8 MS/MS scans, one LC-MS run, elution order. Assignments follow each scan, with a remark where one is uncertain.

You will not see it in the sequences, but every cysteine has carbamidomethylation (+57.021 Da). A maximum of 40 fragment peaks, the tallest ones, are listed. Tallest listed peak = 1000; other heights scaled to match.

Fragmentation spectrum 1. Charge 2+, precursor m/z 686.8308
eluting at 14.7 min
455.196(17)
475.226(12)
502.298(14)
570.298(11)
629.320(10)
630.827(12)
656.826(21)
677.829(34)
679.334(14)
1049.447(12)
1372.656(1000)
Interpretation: DRGAGEGQLQADR - uncertain, 60%
Identified fragments: y12²⁺ at 629.320 | prec-H2O²⁺ at 677.829 | prec at 1372.656

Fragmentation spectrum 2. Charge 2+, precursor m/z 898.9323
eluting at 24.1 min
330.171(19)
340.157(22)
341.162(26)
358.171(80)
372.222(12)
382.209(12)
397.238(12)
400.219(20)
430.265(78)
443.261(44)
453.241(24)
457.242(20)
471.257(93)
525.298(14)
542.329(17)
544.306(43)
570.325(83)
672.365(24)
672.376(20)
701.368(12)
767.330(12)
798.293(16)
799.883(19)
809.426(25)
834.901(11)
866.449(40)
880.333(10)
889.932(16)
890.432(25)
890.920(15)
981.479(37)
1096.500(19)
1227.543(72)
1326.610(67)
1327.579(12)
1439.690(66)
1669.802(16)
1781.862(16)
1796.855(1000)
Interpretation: AGASAIVMDDGHQNPSVK - secure, 99%
Identified fragments: b5-H2O at 340.157 | b5 at 358.171 | y4 at 430.265 | a6 at 443.261 | b6-H2O at 453.241 | b6 at 471.257 | a7 at 542.329 | y5 at 544.306 | b7 at 570.325 | y6 at 672.365 | b8 at 701.368 | y7 at 809.426 | y16²⁺ at 834.901 | y8 at 866.449 | prec-H2O²⁺ at 889.932 | prec-H2O²⁺+i at 890.432 | y9 at 981.479 | y10 at 1096.500 | y11 at 1227.543 | y12 at 1326.610 | y13 at 1439.690 | prec at 1796.855

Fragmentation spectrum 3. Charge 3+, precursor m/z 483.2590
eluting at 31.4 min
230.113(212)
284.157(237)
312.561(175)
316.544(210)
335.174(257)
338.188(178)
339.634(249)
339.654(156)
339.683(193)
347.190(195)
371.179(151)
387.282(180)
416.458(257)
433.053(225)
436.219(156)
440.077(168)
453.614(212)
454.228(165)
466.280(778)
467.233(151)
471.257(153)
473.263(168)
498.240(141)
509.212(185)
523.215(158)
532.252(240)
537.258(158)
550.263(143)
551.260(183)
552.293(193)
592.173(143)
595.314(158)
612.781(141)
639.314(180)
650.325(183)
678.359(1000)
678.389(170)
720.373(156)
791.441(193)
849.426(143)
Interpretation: LQQTWLPDYRK - probable, 90%
Identified fragments: y5²⁺ at 339.683 | b4-NH3 at 454.228 | y3 at 466.280 | b4 at 471.257 | internal-PDYR at 532.252 | y5 at 678.359 | y6 at 791.441

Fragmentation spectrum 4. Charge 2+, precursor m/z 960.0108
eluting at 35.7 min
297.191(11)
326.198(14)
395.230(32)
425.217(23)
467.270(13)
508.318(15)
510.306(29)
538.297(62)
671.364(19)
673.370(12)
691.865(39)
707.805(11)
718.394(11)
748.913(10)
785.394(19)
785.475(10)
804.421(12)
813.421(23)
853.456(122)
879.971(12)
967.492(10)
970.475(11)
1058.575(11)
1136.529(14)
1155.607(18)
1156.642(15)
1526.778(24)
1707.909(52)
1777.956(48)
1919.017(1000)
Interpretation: AAAPGGLPEPHHLYITFK - probable, 90%
Identified fragments: y3 at 395.230 | b6 at 425.217 | y4 at 508.318 | a7 at 510.306 | b7 at 538.297 | y5 at 671.364 | b16-H2O²⁺ at 804.421 | b16²⁺ at 813.421 | y15²⁺ at 853.456 | y16-H2O²⁺ at 879.971 | y8 at 1058.575 | prec at 1919.017

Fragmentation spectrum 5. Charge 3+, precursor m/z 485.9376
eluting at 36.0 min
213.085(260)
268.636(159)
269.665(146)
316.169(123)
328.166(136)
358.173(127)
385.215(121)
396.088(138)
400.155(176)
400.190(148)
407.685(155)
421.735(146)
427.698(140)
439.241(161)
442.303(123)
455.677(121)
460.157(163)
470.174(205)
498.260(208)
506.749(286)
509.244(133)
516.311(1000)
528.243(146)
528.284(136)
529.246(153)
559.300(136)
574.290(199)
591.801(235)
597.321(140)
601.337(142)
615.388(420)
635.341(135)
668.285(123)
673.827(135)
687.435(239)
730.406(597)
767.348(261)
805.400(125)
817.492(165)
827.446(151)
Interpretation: LKGSGWPDVIEVR - probable, 90%
Identified fragments: y3-H2O at 385.215 | y8-H2O²⁺ at 498.260 | y4 at 516.311 | b11²⁺ at 591.801 | y5 at 615.388 | y6 at 730.406 | y7 at 827.446

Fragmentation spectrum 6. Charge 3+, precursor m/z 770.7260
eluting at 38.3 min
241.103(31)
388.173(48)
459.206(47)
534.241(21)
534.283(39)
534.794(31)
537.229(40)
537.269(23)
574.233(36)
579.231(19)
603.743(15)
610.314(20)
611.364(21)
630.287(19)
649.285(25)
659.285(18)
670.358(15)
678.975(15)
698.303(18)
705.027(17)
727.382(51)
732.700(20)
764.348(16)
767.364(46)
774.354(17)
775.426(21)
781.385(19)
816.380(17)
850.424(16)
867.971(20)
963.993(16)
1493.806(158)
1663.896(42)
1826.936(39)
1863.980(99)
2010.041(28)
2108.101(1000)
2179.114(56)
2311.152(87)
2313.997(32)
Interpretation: MAPFEANGPSLKPDLMTVVHR - probable, 90%
Identified fragments: y9²⁺ at 534.283 | y5 at 611.364 | y14²⁺ at 775.426 | y16²⁺ at 867.971 | y15 at 1663.896 | y17 at 1863.980 | y19 at 2108.101

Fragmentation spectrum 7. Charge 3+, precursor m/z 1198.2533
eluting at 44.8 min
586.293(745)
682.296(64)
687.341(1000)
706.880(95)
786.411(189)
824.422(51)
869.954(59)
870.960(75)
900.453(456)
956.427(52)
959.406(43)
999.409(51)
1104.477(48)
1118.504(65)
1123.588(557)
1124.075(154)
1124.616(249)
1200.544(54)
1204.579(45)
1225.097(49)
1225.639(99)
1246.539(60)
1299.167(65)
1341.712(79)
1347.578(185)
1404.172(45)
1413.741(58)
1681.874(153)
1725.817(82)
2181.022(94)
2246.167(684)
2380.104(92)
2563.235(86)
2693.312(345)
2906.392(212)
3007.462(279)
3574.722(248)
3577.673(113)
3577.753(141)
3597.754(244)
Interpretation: HDMNAIGCVFTTPPLAEGPATAQSLINVTPDAQR - probable, 90%
Identified fragments: y5 at 586.293 | b6 at 682.296 | y6 at 687.341 | y13²⁺ at 706.880 | y7 at 786.411 | y17²⁺ at 869.954 | y8 at 900.453 | b18²⁺ at 956.427 | y22²⁺ at 1123.588 | b11 at 1246.539 | y12 at 1341.712 | b12 at 1347.578 | b27²⁺ at 1404.172 | y16 at 1681.874 | b16 at 1725.817 | b21 at 2181.022 | y22 at 2246.167 | b23 at 2380.104 | b25-NH3 at 2563.235 | b26 at 2693.312 | b28 at 2906.392 | b29 at 3007.462

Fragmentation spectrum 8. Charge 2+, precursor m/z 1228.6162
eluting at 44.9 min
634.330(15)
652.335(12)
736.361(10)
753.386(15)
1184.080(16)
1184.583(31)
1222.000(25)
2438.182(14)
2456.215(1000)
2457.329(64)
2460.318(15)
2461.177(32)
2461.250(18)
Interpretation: THVNSLTPSDITSAVDDIVENTK - uncertain, 60%
Identified fragments: b6-H2O at 634.330 | b6 at 652.335 | b7-NH3 at 736.361 | b7 at 753.386 | prec at 2456.215

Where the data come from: Sample source (organism): Caulobacter vibrioides NA1000. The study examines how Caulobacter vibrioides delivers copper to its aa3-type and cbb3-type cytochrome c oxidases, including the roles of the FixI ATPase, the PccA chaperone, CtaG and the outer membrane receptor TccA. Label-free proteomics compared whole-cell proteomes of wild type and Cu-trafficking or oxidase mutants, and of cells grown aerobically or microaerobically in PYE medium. Recorded for this sample: strain: NA1000; material: whole cells. enzyme=trypsin. The instrument in this experiment was timsTOF Pro.